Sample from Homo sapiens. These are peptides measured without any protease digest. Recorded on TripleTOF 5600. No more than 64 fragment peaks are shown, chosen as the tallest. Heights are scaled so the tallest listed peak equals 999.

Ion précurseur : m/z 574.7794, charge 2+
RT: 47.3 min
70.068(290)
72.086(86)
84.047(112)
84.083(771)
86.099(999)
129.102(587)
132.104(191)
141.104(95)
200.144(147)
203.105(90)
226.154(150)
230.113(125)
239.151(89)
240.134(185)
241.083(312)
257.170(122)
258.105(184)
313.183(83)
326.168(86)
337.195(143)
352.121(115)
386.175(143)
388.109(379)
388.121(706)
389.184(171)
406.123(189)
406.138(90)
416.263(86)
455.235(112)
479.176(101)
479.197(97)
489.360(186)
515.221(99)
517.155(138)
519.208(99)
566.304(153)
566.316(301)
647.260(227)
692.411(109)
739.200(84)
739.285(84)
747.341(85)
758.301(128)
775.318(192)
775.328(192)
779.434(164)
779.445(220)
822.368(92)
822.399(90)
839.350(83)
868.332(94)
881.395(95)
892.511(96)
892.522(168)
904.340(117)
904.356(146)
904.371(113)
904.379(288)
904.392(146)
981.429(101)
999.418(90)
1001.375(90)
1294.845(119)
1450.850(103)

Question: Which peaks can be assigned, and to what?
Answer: 86.099 is immonium L/I, 132.104 is y(1), 241.083 is b(2)-H2O, 388.121 is b(3)-H2O, 389.184 is M[Oxidation]LQ internal, 406.123 is b(3), 519.208 is b(4), 647.260 is b(5), 758.301 is b(6)-NH3, 775.328 is b(6), 904.371 is b(7)

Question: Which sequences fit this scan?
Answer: EEM[Oxidation]LQQELL [very strong]

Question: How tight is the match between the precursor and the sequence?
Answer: Against the calculated m/z of 574.7788, the error is +1.0 ppm.

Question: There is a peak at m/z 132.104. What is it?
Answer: The signal at m/z 132.104 is annotated y(1): the last residue (L), charge 1+.